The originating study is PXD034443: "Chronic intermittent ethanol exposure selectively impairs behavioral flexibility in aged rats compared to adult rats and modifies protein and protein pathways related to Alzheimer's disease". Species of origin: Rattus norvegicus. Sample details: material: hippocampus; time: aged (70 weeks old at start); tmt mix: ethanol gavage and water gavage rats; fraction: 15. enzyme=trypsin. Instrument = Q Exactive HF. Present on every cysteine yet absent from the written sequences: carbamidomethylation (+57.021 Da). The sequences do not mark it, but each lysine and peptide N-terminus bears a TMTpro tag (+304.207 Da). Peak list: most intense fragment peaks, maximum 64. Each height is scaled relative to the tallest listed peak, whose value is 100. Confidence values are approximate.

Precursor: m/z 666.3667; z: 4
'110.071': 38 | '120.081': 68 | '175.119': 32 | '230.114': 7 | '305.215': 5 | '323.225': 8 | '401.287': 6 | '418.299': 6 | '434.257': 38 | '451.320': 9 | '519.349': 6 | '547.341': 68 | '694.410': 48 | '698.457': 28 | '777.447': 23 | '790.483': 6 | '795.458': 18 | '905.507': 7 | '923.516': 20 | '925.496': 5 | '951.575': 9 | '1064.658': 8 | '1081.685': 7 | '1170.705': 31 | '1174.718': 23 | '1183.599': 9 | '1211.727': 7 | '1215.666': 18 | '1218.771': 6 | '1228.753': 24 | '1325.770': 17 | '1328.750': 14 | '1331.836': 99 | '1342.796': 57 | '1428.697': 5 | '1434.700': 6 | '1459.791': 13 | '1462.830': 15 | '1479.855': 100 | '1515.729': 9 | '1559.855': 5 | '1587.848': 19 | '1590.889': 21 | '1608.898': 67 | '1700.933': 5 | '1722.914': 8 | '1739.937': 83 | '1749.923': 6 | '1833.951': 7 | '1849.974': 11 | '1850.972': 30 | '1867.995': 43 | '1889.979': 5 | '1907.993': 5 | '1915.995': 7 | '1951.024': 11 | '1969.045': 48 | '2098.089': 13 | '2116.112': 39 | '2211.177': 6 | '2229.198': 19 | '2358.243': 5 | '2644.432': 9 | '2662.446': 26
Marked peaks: y1 175.119, y3 401.287, y6 698.457, y9 1081.685, y10 1228.753, y11 1342.796, y12 1479.855, y13 1608.898, y14 1739.937, y15 1867.995, y16 1969.045, y17 2116.112, y18 2229.198, b1 434.257, b2 547.341, b3 694.410, b4 795.458, b5 923.516, b7 1183.599, b9 1434.700, y8-NH3 951.575, y9-NH3 1064.658, y10-NH3 1211.727, y11-NH3 1325.770, y12-NH3 1462.830, y13-H2O 1590.889, y14-NH3 1722.914, y15-H2O 1849.974, y15-NH3 1850.972, y15-H2O^2+ 925.496, y16-H2O 1951.024, y17-H2O 2098.089, y18-H2O 2211.177, b4-H2O 777.447, b5-H2O 905.507, b17-NH3 2358.243, a2 519.349, prec 2662.446, internal TQ 230.114, imm. H 110.071, imm. F 120.081, tag ion 305.215
Top candidate: EIFTQMEHNFLNRPVTLLR
Match confidence: confident
Modifications: only the fixed ones; Elemental formula: C114[13C]7H193N31[15N]2O32S; Monoisotopic mass: 2661.4386 Da; Precursor mass error: -0.3 ppm; Share of listed intensity explained: 78%; Bonds covered: 13 of 18; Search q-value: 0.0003; Neutral mass: 2661.438 Da